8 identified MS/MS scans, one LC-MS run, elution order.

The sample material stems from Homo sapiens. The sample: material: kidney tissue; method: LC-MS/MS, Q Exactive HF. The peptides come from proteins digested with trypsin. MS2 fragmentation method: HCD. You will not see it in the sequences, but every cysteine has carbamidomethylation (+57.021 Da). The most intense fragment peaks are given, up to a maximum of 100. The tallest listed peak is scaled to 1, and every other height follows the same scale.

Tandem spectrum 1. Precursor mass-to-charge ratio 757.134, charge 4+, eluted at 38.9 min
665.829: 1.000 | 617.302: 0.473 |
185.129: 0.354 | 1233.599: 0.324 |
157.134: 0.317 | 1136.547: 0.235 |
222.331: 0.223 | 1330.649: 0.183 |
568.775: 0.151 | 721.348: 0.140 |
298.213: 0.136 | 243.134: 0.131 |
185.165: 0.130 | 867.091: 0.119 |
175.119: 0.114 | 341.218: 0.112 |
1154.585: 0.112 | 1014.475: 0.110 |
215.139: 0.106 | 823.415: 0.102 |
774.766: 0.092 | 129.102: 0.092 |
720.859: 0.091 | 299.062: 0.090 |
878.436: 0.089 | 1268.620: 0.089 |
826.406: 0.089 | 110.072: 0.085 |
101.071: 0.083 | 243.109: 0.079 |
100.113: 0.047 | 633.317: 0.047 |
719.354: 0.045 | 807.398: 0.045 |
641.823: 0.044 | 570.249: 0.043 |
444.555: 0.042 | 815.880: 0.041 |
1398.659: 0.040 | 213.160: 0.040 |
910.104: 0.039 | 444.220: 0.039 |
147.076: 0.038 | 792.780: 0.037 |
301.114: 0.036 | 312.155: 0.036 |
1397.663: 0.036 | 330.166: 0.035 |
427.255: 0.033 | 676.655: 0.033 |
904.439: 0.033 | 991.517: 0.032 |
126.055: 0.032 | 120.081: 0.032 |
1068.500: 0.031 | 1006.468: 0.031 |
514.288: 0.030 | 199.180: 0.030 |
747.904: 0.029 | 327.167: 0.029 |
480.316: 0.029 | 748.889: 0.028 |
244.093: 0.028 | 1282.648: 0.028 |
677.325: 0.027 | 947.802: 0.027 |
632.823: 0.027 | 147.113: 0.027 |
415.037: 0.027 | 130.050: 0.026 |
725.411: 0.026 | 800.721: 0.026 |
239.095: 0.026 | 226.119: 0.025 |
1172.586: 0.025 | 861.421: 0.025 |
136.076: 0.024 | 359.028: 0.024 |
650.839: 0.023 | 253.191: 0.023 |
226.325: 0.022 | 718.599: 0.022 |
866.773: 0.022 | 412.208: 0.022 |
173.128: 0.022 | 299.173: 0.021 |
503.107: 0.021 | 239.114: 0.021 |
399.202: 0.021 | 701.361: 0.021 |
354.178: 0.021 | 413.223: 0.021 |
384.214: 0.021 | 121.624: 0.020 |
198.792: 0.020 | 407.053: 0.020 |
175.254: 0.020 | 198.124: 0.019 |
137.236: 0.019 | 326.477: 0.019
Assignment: ALIESLNQKPQTAGDQPPPTDTTHATHR picked at isotope +1
Reliability: 85%
Other possibilities: anything else 15%
Mods: none | Elemental formula: C128H206N40O45 | Explained intensity: 64% | Residues whose order the peaks leave open: A1-L2, L6-Q8, P10-A13, G14-Q16, P19-D21, T22-A25, T26-H27
Ions assigned: imm Q at 101.071, imm H at 110.072, a2 at 157.134, y1 at 175.119, b2 at 185.129, internal-PQ-CO at 198.124, internal-IE-CO at 215.139, internal-PQ at 226.119, internal-TH at 239.114, internal-NQ at 243.109, internal-IE at 243.134, internal-DQ at 244.093, b3 at 298.213, internal-GDQ at 301.114, internal-IES-H2O at 312.155, internal-PQT at 327.167, internal-IES at 330.166, y7++ at 412.208, y3 at 413.223, b4 at 427.255, y12+++ at 444.220, y12+++ iso1 at 444.555, b5 at 514.288, y10++ at 568.775, internal-PQTAGD at 570.249, y11++ at 617.302, y12++ at 665.829, y19+++ at 676.655, y20+++ at 719.354, y13-H2O++ at 720.859, y13-NH3++ at 721.348, y15++ at 815.880, y7 at 823.415, y19++ at 1014.475, y10 at 1136.547, y11 at 1233.599, y12 at 1330.649

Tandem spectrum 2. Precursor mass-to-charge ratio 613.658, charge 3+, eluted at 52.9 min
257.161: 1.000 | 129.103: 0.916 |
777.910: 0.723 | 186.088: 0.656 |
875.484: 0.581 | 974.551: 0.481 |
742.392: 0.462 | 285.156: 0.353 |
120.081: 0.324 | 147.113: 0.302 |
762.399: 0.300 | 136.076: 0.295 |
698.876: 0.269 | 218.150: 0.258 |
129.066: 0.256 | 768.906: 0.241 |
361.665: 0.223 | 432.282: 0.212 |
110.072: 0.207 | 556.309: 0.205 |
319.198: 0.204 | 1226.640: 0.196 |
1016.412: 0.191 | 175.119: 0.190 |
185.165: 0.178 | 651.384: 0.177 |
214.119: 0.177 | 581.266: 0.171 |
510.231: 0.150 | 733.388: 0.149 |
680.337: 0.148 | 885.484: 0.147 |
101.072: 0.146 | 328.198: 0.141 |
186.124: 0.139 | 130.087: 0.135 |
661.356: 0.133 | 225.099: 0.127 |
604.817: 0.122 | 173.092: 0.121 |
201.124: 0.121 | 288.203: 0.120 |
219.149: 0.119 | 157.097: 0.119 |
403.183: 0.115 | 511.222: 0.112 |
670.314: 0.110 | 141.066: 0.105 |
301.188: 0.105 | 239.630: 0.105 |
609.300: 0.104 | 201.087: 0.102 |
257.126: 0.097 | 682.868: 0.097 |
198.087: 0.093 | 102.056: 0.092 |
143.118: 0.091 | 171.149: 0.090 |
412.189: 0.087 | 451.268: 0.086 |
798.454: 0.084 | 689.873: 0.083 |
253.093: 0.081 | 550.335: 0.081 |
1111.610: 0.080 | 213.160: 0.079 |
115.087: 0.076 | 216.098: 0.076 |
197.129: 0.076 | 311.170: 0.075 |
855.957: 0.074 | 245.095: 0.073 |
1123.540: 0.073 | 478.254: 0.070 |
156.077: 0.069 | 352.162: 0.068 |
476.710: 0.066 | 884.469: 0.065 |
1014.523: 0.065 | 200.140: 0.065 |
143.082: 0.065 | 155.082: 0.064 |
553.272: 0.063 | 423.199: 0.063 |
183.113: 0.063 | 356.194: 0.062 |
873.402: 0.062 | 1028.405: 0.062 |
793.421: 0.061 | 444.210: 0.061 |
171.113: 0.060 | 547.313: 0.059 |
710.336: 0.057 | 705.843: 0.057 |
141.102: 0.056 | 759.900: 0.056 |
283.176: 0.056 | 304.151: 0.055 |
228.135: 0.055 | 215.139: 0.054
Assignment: AGGVASGLN[+0.9840]HVLTNDLTAK
Reliability: 99%
Mods: deamidation on N9 | Elemental formula: C78H131N23O28 | Explained intensity: 68% | Residues whose order the peaks leave open: G7-L8
Ions assigned: a2 at 101.072, imm H at 110.072, b2 at 129.066, y1-H2O at 129.103, y1-NH3 at 130.087, internal-VA-CO at 143.118, y1 at 147.113, internal-TA-H2O at 155.082, internal-GV at 157.097, internal-VA at 171.113, internal-TA at 173.092, internal-VL-CO at 185.165, b3 at 186.088, internal-LT-H2O at 197.129, internal-TN-H2O at 198.087, y2-H2O at 200.140, y2-NH3 at 201.124, internal-VL at 213.160, internal-GGV at 214.119, internal-LT at 215.139, internal-TN at 216.098, y2 at 218.150, internal-N[+0.9840]H-CO at 225.099, internal-GVA at 228.135, internal-N[+0.9840]H at 253.093, a4 at 257.161, b4 at 285.156, y3-H2O at 301.188, y3 at 319.198, a5 at 328.198, internal-N[+0.9840]HV at 352.162, b5 at 356.194, internal-GLN[+0.9840]H at 423.199, y4 at 432.282, internal-LTND at 444.210, y5 at 547.313, y10++ at 556.309, y11-H2O++ at 604.817, y6 at 661.356, y13-H2O++ at 689.873, y13++ at 698.876, y14-H2O++ at 733.388, y14++ at 742.392, y7 at 762.399, y15-H2O++ at 768.906, y15++ at 777.910, y17++ at 855.957, y8 at 875.484, y18++ at 884.469, y9 at 974.551, y10 at 1111.610, y11 at 1226.640
Likely also present: RSPHEDTESFTVYLR (3+, m/z 612.97): y1 at 175.119, y2 at 288.203, y3 at 451.268, b4 at 478.254, y4 at 550.335, y5 at 651.384, y6 at 798.454, y7 at 885.484, y8 at 1014.523

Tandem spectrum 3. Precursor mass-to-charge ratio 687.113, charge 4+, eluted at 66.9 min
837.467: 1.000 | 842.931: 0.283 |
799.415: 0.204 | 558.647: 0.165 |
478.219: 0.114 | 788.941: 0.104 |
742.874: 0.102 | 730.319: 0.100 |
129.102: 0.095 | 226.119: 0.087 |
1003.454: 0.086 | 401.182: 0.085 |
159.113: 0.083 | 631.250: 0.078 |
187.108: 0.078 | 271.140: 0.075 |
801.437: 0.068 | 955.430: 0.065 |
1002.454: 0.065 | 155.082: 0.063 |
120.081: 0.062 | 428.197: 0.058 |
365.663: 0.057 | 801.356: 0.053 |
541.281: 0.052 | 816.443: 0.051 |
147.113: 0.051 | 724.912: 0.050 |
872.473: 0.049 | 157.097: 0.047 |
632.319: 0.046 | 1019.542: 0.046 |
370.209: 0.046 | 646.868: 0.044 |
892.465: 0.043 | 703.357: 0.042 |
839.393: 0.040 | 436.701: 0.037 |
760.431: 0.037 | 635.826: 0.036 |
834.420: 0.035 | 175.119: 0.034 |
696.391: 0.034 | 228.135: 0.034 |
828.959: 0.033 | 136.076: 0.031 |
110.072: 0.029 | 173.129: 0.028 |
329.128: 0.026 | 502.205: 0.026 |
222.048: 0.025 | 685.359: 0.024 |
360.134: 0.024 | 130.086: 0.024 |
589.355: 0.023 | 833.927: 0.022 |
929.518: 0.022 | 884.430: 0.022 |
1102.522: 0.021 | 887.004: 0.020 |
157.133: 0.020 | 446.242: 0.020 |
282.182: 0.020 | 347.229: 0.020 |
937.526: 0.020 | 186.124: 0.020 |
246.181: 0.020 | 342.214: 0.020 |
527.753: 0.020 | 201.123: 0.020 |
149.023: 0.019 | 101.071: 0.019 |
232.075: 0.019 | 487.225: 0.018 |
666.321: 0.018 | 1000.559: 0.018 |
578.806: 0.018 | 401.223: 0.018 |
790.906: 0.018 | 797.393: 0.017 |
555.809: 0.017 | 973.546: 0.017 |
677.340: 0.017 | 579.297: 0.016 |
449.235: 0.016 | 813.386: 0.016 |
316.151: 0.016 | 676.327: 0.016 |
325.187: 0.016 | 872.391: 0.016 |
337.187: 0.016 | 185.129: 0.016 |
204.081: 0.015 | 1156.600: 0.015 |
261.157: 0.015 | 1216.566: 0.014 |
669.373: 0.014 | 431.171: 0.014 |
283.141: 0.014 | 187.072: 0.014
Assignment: CAQAAEVAATVPGAGVGNVGLRPPMVPR
Reliability: 99%
Mods: only the fixed ones | Elemental formula: C117H197N37O35S2 | Explained intensity: 44% | Residues whose order the peaks leave open: C1-A2, G15-V16, G17-R22, P23-M25, V26-P27
Ions assigned: imm Q at 101.071, y1 at 175.119, y3++ at 186.124, a2 at 204.081, internal-PGA at 226.119, internal-AGV at 228.135, b2 at 232.075, internal-AQA at 271.140, internal-PGAG at 283.141, internal-VPGA at 325.187, b3 at 360.134, internal-VGNV at 370.209, b4 at 431.171, b5 at 502.205, y17+++ at 558.647, b6 at 631.250, y12++ at 646.868, y6 at 696.391, y14++ at 724.912, b7 at 730.319, y15++ at 760.431, y16++ at 788.941, b8 at 801.356, y17-NH3++ at 828.959, y17++ at 837.467, b9 at 872.391, y18++ at 887.004, y19++ at 937.526, b10-H2O at 955.430

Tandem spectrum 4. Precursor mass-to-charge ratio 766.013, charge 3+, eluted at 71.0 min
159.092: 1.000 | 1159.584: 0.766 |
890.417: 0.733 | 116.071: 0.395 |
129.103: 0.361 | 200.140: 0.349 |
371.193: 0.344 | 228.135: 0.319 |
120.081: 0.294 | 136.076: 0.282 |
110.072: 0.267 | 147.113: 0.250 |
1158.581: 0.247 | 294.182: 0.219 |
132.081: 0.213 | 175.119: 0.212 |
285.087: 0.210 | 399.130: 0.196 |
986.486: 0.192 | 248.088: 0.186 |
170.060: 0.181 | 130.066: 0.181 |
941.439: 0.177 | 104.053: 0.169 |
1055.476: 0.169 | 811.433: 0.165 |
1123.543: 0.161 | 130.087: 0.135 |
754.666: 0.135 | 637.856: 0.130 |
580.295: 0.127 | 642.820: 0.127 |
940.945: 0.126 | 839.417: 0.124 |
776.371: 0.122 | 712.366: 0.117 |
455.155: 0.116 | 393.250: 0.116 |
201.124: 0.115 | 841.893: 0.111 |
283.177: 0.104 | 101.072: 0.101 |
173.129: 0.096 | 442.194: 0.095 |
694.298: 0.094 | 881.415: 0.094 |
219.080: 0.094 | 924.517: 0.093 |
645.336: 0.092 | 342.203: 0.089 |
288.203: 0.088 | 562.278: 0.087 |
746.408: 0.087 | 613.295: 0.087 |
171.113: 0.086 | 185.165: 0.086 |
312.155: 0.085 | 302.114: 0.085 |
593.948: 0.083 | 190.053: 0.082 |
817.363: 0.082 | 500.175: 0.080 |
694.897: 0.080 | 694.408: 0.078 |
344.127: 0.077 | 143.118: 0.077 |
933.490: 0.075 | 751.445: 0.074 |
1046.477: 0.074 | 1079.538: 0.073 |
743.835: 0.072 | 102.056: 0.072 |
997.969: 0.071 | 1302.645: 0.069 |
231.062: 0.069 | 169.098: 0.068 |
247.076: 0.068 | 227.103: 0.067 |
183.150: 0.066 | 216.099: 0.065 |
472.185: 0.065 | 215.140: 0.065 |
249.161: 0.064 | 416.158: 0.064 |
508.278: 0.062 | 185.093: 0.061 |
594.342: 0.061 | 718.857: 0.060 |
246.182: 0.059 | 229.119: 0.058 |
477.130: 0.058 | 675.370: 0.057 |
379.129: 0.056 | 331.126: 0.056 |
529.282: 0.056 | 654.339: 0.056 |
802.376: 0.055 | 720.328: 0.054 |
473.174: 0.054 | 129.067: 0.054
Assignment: WN[+0.9840]NTPMDEALHFGHHDVFK
Reliability: 99%
Mods: deamidation on N2 | Elemental formula: C104H142N28O30S | Explained intensity: 44% | Residues whose order the peaks leave open: A9-L10, G13-H14
Ions assigned: imm E at 102.056, imm M at 104.053, imm H at 110.072, imm F at 120.081, y1-H2O at 129.103, y1-NH3 at 130.087, y1 at 147.113, imm W at 159.092, b2-NH3 at 285.087, y2 at 294.182, b2 at 302.114, internal-N[+0.9840]NT at 331.126, internal-PMD at 344.127, y3 at 393.250, b3-NH3 at 399.130, b3 at 416.158, internal-PMDE at 473.174, b4-NH3 at 500.175, y4 at 508.278, y9++ at 562.278, y5 at 645.336, y11++ at 654.339, y12++ at 718.857, y13++ at 776.371, y7 at 839.417, y14++ at 841.893, y15-H2O++ at 881.415, y15++ at 890.417, y16++ at 940.945, y16++ iso1 at 941.439, y8 at 986.486, y17++ at 997.969, y18-H2O++ at 1046.477, y18++ at 1055.476, y9 at 1123.543

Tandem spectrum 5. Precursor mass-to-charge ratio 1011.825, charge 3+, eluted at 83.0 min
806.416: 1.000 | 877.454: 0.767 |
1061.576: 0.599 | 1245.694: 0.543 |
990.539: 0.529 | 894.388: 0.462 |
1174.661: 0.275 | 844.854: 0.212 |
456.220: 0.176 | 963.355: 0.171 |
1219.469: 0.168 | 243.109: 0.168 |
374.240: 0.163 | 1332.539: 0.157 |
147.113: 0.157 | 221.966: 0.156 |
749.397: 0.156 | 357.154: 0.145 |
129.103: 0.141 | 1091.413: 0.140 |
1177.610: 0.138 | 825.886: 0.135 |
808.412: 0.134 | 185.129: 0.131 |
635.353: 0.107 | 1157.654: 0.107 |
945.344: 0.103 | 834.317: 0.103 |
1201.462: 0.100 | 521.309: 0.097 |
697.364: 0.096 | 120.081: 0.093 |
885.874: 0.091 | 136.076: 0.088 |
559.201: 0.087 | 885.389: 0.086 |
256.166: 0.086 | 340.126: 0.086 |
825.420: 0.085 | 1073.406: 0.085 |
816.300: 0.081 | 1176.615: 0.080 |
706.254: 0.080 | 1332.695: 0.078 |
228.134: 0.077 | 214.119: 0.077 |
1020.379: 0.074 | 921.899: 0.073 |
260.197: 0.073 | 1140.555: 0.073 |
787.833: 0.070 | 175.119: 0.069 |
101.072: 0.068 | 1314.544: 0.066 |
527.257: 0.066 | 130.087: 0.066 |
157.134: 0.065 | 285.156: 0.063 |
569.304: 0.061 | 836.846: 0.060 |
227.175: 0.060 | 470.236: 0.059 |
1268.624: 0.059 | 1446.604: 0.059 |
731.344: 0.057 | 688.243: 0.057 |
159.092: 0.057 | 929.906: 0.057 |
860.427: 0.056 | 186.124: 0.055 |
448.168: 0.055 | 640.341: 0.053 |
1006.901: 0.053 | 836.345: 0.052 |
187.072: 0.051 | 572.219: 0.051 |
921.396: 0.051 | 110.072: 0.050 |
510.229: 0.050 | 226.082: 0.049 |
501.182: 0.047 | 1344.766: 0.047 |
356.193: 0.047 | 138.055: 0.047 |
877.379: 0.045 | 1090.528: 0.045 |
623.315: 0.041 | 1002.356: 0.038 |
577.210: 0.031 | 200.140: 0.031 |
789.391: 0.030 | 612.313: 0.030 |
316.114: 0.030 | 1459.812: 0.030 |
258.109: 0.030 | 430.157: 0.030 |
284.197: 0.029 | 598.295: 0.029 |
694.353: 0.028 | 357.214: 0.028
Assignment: TSGSDEEQEGAGAINQNVALAIAGNNFNLK picked at isotope +1
Reliability: 90%
Mods: none | Elemental formula: C126H202N38O49 | Explained intensity: 67% | Residues whose order the peaks leave open: T1-D5, G12-A13, I14-N15, Q16-N17
Ions assigned: imm Q at 101.072, imm F at 120.081, y1-H2O at 129.103, y1-NH3 at 130.087, y1 at 147.113, internal-AI-CO at 157.134, internal-AI at 185.129, internal-NV-CO at 186.124, internal-EG at 187.072, internal-IN-CO at 200.140, internal-NV at 214.119, internal-IN at 228.134, internal-NQ at 243.109, internal-ALA at 256.166, internal-EQ at 258.109, y2 at 260.197, internal-VAL at 284.197, internal-NVA at 285.156, internal-INQ at 356.193, internal-NQN at 357.154, y3-NH3 at 357.214, y3 at 374.240, b5-H2O at 430.157, b5 at 448.168, internal-NQNV at 456.220, internal-INQN at 470.236, y4 at 521.309, b6-H2O at 559.201, b6 at 577.210, y5 at 635.353, b7-H2O at 688.243, b7 at 706.254, y6 at 749.397, y7-NH3 at 789.391, y7 at 806.416, b8-H2O at 816.300, b8 at 834.317, y8-NH3 at 860.427, y8 at 877.454, b9-H2O at 945.344, b9 at 963.355, y9 at 990.539, b10 at 1020.379, y10 at 1061.576, b11-H2O at 1073.406, b11 at 1091.413, y11 at 1174.661, b13-H2O at 1201.462, b13 at 1219.469, y12 at 1245.694, b14-H2O at 1314.544, y13 at 1344.766, b15 at 1446.604

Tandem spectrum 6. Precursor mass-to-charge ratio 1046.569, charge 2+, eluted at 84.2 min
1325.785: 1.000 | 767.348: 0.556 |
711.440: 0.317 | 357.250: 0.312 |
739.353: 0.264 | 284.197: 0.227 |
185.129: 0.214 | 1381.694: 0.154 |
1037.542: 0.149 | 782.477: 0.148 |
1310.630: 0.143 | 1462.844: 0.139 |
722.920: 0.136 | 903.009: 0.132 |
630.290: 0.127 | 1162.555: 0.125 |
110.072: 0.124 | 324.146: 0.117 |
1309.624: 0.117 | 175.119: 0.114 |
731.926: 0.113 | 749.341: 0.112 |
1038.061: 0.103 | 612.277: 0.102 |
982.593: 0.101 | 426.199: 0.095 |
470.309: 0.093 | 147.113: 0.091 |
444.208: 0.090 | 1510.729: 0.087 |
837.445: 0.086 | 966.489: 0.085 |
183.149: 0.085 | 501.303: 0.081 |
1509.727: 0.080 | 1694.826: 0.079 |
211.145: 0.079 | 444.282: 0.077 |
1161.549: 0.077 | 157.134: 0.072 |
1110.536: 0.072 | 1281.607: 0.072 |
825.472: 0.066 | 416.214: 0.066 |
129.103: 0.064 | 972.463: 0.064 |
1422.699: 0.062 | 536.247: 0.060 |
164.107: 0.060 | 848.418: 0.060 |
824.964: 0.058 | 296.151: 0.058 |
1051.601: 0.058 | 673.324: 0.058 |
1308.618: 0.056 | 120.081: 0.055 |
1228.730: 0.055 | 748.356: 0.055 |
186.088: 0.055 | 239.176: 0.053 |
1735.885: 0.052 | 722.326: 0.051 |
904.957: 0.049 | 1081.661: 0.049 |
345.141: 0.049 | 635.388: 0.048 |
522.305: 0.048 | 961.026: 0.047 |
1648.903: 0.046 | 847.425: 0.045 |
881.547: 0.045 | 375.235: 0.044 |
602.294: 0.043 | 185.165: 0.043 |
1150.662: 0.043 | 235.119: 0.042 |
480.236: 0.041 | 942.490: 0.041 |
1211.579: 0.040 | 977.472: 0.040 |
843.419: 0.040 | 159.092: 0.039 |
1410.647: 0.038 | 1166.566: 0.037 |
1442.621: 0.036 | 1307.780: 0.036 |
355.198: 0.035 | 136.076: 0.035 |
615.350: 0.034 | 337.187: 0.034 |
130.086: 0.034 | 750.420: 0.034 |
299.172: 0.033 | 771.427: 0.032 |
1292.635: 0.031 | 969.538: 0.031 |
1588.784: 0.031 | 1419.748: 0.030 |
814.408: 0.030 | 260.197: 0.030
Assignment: TAN[+0.9840]GVWHPFVTVAPLGSPLK
Reliability: 99%
Mods: deamidation on N3 | Elemental formula: C99H150N24O26 | Explained intensity: 63% | Residues whose order the peaks leave open: T1-N3, P14-L15
Ions assigned: imm H at 110.072, imm F at 120.081, y1-H2O at 129.103, y1-NH3 at 130.086, y1 at 147.113, imm W at 159.092, internal-PL-CO at 183.149, internal-PL at 211.145, internal-HP at 235.119, y2 at 260.197, internal-WH-CO at 296.151, internal-WH at 324.146, b4 at 345.141, internal-PLGS at 355.198, y3 at 357.250, a5 at 416.214, b5-H2O at 426.199, b5 at 444.208, y4 at 444.282, internal-GVWH at 480.236, y5 at 501.303, a6 at 602.294, b6-H2O at 612.277, internal-PFVTVA at 615.350, b6 at 630.290, y7 at 711.440, y14-H2O++ at 722.920, y14++ at 731.926, a7 at 739.353, b7-H2O at 749.341, b7 at 767.348, y8 at 782.477, y15++ at 824.964, y15++ iso1 at 825.472, y9 at 881.547, y17++ at 903.009, y10 at 982.593, precursor-NH3++ at 1038.061, y11 at 1081.661, b10 at 1110.536, b11 at 1211.579, y12 at 1228.730, b12-H2O at 1292.635, y13-H2O at 1307.780, y13 at 1325.785, b13 at 1381.694, y14 at 1462.844, b17 at 1735.885

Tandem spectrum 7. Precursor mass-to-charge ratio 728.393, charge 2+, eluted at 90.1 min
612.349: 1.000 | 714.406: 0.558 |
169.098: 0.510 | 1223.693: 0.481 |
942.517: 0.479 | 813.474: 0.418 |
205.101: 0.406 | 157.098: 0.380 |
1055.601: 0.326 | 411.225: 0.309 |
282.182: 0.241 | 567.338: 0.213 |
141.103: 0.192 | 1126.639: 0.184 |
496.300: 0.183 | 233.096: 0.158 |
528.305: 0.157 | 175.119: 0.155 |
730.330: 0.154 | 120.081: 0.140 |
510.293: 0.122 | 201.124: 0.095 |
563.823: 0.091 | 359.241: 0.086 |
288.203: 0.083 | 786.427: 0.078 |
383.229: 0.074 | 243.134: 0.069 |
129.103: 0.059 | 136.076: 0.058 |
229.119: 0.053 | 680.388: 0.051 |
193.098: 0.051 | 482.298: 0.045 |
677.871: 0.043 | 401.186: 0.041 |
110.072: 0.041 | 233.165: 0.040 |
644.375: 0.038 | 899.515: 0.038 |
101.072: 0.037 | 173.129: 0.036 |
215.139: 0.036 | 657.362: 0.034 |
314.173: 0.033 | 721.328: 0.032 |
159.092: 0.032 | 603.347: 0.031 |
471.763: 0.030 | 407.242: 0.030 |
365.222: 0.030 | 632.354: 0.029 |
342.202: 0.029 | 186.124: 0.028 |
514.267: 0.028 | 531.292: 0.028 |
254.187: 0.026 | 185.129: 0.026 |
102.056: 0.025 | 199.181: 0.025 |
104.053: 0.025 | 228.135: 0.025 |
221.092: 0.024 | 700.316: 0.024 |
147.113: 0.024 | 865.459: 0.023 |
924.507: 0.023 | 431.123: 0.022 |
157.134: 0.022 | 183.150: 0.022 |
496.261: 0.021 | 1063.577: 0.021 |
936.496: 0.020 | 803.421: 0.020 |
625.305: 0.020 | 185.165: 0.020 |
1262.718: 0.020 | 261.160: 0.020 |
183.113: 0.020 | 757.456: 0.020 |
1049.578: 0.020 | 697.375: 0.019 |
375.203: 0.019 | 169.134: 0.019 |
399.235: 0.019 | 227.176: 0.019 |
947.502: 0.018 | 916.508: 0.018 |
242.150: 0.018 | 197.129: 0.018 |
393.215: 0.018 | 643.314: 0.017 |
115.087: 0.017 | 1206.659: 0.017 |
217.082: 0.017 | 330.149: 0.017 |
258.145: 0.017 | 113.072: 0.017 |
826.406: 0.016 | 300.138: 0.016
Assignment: TMPALEVFAHALR
Reliability: 99%
Mods: none | Elemental formula: C66H106N18O17S | Explained intensity: 79% | Residues whose order the peaks leave open: none
Ions assigned: imm E at 102.056, imm M at 104.053, imm H at 110.072, imm F at 120.081, internal-PA-CO at 141.103, internal-AL-CO at 157.134, internal-PA at 169.098, y1 at 175.119, internal-AL at 185.129, internal-EV-CO at 201.124, a2 at 205.101, internal-LE-CO at 215.139, internal-EV at 229.119, b2 at 233.096, internal-LE at 243.134, internal-PAL at 282.182, y2 at 288.203, internal-MPA at 300.138, internal-ALE at 314.173, b3 at 330.149, internal-LEV at 342.202, y3 at 359.241, b4 at 401.186, y7++ at 407.242, internal-PALE at 411.225, y8++ at 471.763, b5-H2O at 496.261, y4 at 496.300, internal-PALEV at 510.293, b5 at 514.267, y9++ at 528.305, y10++ at 563.823, y5 at 567.338, y11-H2O++ at 603.347, y11++ at 612.349, b6-H2O at 625.305, b6 at 643.314, internal-PALEVF at 657.362, y12++ at 677.871, y6-NH3 at 697.375, y6 at 714.406, y7 at 813.474, y8-H2O at 924.507, y8 at 942.517, y9 at 1055.601, y10 at 1126.639, y11-NH3 at 1206.659, y11 at 1223.693

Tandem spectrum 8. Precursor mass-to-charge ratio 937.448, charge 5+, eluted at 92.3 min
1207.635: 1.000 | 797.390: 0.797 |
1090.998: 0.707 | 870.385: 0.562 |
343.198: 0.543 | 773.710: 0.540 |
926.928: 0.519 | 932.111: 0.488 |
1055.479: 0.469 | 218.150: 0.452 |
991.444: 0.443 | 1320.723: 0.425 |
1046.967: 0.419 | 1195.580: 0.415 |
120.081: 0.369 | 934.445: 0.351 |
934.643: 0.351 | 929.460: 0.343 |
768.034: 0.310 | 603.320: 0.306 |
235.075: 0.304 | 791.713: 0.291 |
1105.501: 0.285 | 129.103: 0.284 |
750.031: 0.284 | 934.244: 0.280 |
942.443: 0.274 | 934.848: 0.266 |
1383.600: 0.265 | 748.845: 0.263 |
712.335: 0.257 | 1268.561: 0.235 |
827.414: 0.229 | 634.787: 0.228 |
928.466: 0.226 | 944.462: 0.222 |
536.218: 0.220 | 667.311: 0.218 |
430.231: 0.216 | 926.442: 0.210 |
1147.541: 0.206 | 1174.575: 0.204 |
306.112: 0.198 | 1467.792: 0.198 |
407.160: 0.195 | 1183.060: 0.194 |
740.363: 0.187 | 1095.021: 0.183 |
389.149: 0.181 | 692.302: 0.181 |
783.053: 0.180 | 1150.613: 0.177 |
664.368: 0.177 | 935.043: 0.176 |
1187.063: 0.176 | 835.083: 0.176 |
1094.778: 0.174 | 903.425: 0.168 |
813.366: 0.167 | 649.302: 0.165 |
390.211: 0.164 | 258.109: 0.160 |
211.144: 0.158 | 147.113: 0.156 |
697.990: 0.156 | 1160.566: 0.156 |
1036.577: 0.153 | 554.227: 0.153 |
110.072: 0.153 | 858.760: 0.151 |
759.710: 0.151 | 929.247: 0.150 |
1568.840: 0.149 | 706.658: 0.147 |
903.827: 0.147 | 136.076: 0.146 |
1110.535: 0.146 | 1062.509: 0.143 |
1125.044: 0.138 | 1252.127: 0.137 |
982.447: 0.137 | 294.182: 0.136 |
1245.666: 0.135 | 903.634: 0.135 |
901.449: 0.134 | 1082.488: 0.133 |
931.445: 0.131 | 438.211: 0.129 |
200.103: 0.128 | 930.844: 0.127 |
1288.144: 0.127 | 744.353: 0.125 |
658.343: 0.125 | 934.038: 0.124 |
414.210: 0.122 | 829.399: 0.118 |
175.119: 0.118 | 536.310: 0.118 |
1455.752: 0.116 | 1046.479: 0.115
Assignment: [+43.0058]-KHEAFESDLAAHQDRVEQIAAIAQELNELDYYDSHNVNTR
Reliability: 99%
Mods: carbamylation on the N-terminus | Elemental formula: C200H304N60O71 | Explained intensity: 51% | Residues whose order the peaks leave open: K1-E3, A4-Q18, S34-H35, N36-V37, N38-T39
Ions assigned: imm H at 110.072, imm F at 120.081, imm Y at 136.076, y1 at 175.119, internal-AQ at 200.103, internal-EQ at 258.109, y3 at 390.211, y7++ at 414.210, b3 at 438.211, y5 at 603.320, y10++ at 634.787, y11++ at 692.302, b18+++ at 712.335, y12++ at 748.845, b19+++ at 750.031, b20+++ at 773.710, b21+++ at 797.390, y13++ at 813.366, y7 at 827.414, b22+++ at 835.083, b23+++ at 858.760, y14++ at 870.385, b24+++ at 901.449, y15++ at 926.928, precursor-NH3^5 at 934.038, precursor-NH3^5 iso1 at 934.244, precursor-NH3^5 iso2 at 934.445, precursor-NH3^5 iso3 at 934.643, y8 at 942.443, b25+++ at 944.462, y16-H2O++ at 982.447, y16++ at 991.444, y17-H2O++ at 1046.479, y17-NH3++ at 1046.967, y17++ at 1055.479, b9-H2O at 1082.488, y18++ at 1090.998, y9 at 1105.501, y19++ at 1147.541, y20++ at 1183.060, b21-NH3++ at 1187.063, b21++ at 1195.580, b22++ at 1252.127, y10 at 1268.561, y11 at 1383.600